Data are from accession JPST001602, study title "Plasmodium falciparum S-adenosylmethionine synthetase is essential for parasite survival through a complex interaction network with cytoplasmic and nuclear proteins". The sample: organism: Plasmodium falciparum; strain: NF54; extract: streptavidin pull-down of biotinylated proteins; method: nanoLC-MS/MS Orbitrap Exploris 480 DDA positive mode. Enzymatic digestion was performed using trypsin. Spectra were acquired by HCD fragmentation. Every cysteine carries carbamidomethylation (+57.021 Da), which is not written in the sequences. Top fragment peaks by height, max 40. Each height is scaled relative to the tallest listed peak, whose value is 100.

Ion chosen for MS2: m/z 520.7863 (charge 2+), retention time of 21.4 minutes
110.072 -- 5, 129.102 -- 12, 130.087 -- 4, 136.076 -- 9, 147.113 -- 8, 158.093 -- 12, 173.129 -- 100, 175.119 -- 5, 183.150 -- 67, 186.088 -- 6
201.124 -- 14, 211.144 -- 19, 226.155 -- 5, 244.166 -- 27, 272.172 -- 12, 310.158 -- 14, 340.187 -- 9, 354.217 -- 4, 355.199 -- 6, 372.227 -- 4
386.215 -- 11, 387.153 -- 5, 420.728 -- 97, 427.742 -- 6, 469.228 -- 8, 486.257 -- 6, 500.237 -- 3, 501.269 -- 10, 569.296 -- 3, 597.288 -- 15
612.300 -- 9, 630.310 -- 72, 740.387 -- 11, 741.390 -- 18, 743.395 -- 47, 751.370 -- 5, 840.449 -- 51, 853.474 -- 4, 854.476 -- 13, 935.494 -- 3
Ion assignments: 147.113 [y1] | 244.166 [y2] | 372.227 [y3] | 501.269 [y4] | 630.310 [y5] | 743.395 [y6] | 840.449 [y7] | 420.728 [y7^2] | 201.124 [b2] | 129.102 [y1-H2O] | 130.087 [y1-NH3] | 226.155 [y2-H2O] | 354.217 [y3-H2O] | 355.199 [y3-NH3] | 612.300 [y5-H2O] | 173.129 [a2] | 183.150 [int(LP-CO)] | 211.144 [int(LP)] | 340.187 [int(PIE)] | 387.153 [int(EEQ)] | 469.228 [int(PIEE)] | 500.237 [int(IEEQ)] | 597.288 [int(PIEEQ)]
Suggested sequence: SLPIEEQPK - confident
Precursor error: +2.9 ppm
Intensity explained: 81%
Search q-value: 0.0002
Residues the ladder does not order: S1-L2